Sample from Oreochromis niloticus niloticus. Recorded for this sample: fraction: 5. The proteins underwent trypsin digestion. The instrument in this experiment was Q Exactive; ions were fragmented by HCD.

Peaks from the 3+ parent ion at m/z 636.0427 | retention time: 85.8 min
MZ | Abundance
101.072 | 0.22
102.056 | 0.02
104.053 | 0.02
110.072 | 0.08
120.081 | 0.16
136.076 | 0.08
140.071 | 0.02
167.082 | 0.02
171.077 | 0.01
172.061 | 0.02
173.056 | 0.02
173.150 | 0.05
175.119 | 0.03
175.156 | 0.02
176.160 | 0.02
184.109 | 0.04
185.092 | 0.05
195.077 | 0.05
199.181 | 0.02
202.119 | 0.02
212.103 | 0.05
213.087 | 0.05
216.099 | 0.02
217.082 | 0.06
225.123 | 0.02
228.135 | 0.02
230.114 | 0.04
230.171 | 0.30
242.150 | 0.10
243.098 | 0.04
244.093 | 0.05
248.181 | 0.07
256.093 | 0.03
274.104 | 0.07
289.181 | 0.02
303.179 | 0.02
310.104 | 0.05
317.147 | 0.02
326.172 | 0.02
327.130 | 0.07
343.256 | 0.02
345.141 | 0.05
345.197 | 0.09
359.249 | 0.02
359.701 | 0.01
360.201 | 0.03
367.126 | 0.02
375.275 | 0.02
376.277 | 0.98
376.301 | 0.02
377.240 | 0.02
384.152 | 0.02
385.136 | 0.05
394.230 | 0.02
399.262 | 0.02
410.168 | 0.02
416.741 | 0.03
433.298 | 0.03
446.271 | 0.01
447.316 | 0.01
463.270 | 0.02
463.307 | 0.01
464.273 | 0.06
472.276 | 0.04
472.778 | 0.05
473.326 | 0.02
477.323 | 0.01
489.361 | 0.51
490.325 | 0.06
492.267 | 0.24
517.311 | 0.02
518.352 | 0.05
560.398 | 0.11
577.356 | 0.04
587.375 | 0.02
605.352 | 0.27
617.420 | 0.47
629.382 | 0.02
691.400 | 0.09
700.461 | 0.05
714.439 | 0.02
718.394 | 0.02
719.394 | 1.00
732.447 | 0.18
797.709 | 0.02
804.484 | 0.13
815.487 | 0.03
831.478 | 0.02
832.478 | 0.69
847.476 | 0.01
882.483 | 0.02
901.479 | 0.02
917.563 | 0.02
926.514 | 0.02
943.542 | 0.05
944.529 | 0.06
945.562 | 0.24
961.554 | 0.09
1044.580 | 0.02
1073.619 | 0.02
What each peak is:
m/z 376.28: y1 +K[+229.1629]
m/z 489.36: y2 +I
m/z 560.40: y3 +A
m/z 617.42: y4 +G
m/z 732.45: y5 +D
m/z 961.55: y7 +QT
m/z 345.20: b1 +[+229.1629]-D
m/z 492.27: b2 +F
m/z 605.35: b3 +L
m/z 719.39: b4 +N
m/z 832.48: b5 +L
m/z 945.56: b6 +L
m/z 1073.62: b7 +Q
m/z 359.25: y1-17
m/z 714.44: y5-18
m/z 815.49: y6-18
m/z 943.54: y7-18
m/z 944.53: y7-17
m/z 472.28: y7-18(2+)
m/z 464.27: a2
m/z 577.36: a3
m/z 691.40: a4
m/z 804.48: a5
m/z 917.56: a6
m/z 173.06: internal DG
m/z 202.12: internal QT-28
m/z 212.10: internal QT-18
m/z 217.08: internal TD
m/z 228.14: internal LN
m/z 230.11: internal QT
m/z 242.15: internal LQ
m/z 244.09: internal DGA
m/z 256.09: internal TDG-18
m/z 274.10: internal TDG
m/z 327.13: internal QTD-18
m/z 345.14: internal QTD
m/z 101.07: imm Q
m/z 120.08: imm F
m/z 230.17: cleaved tag
Top candidate: [+229.1629]-DFLNLLQTDGAIK[+229.1629]
Assignment confidence: 99%
Calculated monoisotopic mass: 1905.0977 Da
Error: +4.5 ppm
Intensity explained: 80%
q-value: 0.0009
Protein match: Caspase 20, apoptosis-related cysteine peptidase (LOC100702676, A0A669CUP6)
Residues: 72-84
Taxon: Oreochromis niloticus